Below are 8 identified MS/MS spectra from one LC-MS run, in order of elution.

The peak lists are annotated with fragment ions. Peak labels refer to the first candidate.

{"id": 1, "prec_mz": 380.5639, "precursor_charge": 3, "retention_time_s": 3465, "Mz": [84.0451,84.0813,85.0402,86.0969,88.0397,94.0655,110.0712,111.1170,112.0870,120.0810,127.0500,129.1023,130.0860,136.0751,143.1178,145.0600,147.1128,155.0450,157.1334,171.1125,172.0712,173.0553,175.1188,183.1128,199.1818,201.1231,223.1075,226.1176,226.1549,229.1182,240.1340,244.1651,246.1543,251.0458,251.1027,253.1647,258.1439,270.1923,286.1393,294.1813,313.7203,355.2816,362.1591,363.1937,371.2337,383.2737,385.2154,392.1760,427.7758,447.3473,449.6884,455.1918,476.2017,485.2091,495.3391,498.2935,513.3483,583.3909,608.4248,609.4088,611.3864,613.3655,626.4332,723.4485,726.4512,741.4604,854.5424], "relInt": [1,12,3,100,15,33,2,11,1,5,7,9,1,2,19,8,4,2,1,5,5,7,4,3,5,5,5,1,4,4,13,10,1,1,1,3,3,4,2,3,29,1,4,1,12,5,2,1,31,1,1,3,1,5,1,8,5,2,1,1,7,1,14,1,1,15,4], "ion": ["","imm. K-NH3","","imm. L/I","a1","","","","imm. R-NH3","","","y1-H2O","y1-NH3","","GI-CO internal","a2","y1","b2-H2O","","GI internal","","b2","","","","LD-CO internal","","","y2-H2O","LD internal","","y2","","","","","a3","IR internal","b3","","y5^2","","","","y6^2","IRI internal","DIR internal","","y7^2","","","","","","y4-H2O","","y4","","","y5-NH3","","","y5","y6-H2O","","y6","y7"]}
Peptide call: DGILDIRIPK (0.99)
Precursor error: -1.0 ppm

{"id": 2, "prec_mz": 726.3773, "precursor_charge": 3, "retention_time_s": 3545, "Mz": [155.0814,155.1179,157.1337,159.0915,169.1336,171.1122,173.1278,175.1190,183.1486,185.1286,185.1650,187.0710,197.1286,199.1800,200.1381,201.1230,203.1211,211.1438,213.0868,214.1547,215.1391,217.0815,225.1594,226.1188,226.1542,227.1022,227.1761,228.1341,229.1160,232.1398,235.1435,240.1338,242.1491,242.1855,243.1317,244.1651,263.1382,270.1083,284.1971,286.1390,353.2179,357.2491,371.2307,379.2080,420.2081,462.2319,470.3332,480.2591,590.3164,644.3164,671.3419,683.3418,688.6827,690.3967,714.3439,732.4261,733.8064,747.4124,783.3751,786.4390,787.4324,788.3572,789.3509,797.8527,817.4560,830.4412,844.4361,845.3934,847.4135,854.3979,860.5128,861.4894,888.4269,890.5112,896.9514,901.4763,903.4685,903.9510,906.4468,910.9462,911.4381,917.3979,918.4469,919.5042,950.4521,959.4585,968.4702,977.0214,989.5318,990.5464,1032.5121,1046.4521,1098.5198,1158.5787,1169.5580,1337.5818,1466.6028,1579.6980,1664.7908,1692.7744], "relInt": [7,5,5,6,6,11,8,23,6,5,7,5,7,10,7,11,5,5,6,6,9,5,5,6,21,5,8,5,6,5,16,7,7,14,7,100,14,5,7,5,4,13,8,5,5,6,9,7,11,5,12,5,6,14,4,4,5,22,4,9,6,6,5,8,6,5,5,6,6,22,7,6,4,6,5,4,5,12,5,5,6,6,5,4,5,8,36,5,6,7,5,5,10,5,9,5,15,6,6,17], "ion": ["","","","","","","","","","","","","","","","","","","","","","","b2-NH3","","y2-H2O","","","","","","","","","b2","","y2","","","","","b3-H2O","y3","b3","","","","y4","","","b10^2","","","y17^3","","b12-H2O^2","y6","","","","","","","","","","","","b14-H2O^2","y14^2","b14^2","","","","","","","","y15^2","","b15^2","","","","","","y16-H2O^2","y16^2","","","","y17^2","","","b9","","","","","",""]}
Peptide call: LKELERMEEEGTFDLLPK (0.99)
Precursor error: +0.7 ppm
Protein match: Small ribosomal subunit protein uS2 (rpsB, Q2RJP3)

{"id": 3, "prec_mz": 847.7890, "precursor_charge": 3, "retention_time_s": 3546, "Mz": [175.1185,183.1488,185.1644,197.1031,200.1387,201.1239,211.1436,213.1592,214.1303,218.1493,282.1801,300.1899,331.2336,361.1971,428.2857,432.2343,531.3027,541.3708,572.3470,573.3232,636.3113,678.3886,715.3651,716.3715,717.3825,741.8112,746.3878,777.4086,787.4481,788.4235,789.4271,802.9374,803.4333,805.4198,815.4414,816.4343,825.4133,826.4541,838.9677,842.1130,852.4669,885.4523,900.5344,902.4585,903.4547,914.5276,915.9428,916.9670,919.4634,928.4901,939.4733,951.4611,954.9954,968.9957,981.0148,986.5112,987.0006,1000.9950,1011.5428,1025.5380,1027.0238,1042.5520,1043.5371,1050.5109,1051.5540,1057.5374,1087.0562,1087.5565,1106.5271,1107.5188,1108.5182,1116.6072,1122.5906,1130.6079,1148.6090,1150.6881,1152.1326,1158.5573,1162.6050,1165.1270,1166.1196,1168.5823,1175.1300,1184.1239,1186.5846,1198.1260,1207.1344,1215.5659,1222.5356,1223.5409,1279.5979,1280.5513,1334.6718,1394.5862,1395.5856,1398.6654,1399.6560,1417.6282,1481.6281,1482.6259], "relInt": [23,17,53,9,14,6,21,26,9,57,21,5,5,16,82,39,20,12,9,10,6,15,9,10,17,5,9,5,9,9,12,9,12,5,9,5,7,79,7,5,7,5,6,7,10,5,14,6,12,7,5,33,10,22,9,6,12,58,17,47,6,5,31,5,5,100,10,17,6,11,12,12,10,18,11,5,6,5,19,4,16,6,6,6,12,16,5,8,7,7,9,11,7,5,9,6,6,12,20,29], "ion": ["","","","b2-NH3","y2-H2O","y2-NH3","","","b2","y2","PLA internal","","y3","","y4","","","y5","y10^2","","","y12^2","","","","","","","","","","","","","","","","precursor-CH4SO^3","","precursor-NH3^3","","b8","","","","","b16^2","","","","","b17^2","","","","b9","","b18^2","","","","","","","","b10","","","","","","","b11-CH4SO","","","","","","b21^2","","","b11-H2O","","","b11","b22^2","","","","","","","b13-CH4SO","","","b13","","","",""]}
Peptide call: GRPM[Oxidation]LNSITAEPDRFEAVLPLAK (0.99)
Precursor error: +1.2 ppm

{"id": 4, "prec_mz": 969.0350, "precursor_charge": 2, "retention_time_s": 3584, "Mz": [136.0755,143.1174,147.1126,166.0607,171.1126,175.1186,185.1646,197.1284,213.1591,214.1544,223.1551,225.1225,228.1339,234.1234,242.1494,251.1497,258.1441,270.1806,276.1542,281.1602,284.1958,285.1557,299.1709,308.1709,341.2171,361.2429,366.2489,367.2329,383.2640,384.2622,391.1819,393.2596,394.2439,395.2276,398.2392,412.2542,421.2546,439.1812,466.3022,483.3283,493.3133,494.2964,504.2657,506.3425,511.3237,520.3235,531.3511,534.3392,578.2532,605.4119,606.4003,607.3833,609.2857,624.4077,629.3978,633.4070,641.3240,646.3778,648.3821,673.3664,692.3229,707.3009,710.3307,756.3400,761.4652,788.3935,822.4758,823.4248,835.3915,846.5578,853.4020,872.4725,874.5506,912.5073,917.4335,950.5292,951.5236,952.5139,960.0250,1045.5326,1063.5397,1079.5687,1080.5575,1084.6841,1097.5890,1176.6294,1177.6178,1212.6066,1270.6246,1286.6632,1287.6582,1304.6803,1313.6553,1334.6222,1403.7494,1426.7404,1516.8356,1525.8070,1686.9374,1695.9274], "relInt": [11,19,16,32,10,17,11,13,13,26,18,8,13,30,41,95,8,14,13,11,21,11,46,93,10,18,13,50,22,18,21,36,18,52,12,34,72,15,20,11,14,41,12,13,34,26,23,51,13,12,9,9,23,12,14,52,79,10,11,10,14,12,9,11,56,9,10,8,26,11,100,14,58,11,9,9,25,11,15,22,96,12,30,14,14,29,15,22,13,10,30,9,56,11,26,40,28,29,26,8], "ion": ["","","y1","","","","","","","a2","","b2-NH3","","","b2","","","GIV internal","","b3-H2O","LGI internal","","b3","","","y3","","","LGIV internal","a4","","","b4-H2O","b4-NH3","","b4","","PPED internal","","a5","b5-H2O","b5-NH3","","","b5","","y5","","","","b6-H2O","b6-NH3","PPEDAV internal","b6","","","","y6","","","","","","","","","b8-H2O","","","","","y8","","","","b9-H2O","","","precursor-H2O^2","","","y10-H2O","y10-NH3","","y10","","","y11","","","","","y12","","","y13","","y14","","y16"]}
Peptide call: QLGIVITDQPPEDAVTIK (0.99)
Precursor error: +1.9 ppm

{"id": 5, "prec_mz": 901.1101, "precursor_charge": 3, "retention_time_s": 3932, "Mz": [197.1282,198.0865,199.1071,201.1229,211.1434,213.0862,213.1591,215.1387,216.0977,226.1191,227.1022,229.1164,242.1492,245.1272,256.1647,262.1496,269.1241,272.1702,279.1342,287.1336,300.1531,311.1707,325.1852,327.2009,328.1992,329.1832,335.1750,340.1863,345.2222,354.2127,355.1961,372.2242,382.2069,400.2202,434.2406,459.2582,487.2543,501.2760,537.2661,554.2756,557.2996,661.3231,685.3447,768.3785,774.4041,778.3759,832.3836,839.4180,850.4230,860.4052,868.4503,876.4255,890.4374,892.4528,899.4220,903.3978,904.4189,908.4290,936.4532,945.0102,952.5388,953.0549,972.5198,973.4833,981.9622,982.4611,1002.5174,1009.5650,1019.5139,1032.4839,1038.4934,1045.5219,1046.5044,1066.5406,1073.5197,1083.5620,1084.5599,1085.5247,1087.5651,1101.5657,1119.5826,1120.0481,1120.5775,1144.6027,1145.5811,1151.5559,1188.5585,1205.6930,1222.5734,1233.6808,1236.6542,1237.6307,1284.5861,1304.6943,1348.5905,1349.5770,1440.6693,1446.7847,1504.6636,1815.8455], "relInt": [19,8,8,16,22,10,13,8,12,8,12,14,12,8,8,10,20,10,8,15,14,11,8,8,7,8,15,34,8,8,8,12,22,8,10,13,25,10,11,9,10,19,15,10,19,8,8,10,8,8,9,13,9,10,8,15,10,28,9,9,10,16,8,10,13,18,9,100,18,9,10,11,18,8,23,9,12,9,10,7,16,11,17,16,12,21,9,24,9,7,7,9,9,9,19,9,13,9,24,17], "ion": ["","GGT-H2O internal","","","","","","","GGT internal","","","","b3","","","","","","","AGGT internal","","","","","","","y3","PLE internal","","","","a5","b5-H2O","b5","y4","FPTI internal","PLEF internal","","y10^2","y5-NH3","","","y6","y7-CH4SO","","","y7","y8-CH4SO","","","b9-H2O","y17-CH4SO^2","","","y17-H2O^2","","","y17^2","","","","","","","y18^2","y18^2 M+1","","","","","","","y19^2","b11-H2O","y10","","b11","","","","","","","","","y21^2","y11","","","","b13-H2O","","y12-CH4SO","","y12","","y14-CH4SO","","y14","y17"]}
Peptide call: LAGGTPLEFPTIGVC[Carbamidomethyl]DGLAM[Oxidation]NHVGMK (0.99)
Precursor error: +0.4 ppm

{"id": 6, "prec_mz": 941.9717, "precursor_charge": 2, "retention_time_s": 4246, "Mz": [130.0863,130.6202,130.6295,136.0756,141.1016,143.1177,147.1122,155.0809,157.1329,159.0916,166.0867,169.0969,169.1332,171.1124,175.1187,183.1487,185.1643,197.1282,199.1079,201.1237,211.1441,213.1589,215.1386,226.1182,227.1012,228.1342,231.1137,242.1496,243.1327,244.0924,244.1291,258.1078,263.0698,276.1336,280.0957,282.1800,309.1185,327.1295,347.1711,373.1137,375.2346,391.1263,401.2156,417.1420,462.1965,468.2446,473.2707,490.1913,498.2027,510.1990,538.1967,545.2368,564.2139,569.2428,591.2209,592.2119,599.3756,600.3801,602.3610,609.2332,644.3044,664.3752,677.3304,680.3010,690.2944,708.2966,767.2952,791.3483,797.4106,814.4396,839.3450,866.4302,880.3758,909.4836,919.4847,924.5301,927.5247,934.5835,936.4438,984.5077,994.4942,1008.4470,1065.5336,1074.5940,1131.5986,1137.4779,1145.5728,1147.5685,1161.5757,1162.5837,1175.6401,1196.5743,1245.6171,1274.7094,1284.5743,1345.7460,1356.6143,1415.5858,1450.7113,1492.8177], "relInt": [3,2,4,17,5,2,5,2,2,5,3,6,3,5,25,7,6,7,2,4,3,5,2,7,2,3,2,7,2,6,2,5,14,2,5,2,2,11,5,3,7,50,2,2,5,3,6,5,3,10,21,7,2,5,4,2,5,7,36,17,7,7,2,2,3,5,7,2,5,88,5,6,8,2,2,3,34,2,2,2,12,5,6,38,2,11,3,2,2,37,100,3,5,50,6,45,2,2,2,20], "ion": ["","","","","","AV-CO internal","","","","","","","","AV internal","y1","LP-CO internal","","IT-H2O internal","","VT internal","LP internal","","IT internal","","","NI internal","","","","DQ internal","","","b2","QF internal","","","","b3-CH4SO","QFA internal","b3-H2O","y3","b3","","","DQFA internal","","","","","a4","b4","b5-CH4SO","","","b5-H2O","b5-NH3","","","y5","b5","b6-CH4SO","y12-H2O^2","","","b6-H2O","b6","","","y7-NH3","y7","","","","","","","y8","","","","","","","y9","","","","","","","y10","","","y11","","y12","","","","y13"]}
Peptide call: M[Oxidation]DQFAVTFLPDNITVR (0.99)
Precursor error: -0.3 ppm

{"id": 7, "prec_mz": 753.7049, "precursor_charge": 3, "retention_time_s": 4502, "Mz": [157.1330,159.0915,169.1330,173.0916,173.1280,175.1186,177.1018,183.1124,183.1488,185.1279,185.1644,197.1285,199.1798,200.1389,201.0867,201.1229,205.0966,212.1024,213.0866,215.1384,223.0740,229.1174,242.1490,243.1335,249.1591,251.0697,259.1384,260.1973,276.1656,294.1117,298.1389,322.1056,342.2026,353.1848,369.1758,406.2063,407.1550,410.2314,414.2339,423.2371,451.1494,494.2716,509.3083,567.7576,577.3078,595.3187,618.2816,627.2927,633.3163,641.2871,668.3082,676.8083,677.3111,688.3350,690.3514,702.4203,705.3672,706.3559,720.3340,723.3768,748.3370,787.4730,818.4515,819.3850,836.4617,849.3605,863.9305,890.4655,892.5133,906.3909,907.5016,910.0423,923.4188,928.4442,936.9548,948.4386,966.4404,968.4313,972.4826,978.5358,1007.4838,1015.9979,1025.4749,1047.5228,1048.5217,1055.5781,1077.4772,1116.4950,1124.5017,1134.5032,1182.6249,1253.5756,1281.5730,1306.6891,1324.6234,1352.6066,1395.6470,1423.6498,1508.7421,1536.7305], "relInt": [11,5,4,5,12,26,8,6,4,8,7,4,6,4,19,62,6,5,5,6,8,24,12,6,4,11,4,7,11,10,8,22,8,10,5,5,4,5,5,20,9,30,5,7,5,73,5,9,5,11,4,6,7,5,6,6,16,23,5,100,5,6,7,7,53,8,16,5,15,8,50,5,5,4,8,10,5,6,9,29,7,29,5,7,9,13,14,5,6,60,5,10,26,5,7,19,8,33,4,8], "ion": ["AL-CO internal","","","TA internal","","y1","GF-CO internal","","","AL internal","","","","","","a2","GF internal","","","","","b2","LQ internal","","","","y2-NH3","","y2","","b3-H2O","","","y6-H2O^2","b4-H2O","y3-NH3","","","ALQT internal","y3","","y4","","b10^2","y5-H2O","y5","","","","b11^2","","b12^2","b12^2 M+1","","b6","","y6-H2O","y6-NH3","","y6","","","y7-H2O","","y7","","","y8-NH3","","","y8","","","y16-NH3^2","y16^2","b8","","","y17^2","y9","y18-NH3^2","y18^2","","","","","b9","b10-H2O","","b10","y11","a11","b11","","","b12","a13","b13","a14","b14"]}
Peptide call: DLSAFREEEGFAALQTAFTR (0.99)
Precursor error: -1.7 ppm

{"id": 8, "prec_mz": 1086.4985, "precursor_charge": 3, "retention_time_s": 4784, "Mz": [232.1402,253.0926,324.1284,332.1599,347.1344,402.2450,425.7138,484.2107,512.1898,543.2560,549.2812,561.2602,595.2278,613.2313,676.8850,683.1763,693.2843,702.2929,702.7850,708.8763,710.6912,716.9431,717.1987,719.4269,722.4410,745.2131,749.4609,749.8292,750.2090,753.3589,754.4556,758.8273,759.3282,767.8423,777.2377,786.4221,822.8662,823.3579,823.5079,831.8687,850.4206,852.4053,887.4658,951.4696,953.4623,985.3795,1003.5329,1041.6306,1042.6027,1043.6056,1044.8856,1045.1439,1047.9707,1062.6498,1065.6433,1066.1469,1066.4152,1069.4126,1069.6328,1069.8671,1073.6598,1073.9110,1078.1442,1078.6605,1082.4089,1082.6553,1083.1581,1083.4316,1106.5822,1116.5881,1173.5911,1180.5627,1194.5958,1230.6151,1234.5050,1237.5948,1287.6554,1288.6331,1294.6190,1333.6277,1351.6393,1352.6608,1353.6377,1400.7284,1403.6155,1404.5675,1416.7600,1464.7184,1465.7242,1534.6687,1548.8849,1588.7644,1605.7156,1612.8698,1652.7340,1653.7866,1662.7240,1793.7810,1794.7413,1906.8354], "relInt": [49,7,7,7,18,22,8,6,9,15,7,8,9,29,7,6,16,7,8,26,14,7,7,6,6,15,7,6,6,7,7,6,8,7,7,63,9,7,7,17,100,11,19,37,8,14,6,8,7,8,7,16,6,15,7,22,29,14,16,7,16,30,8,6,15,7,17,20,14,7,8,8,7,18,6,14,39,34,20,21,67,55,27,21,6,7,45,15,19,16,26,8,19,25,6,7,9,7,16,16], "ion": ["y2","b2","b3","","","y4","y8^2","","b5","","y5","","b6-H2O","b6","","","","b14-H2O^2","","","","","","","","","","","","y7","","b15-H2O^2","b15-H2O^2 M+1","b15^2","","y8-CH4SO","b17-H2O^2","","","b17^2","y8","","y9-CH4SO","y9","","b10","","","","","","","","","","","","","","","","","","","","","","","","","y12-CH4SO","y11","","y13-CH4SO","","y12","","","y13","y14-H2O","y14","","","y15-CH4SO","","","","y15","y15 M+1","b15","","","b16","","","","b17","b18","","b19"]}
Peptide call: DHAGMTPSGMTFSTLAGMIGGGTQTPGFM[Oxidation]GIGR (0.99)
Precursor error: -1.1 ppm
Protein match: Carbon monoxide dehydrogenase/acetyl-CoA synthase subunit alpha (P27988)

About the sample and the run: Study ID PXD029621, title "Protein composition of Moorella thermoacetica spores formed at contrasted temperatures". The sample comes from Moorella thermoacetica ATCC 39073. Sample details: strain: ATCC 39073; material: spores; treatment: sporulation at 55 °C; medium: meat liver agar; extract: total spore protein extract. Peptides were produced with trypsin as the protease. Note that the data were acquired on Exactive Plus with HCD fragmentation.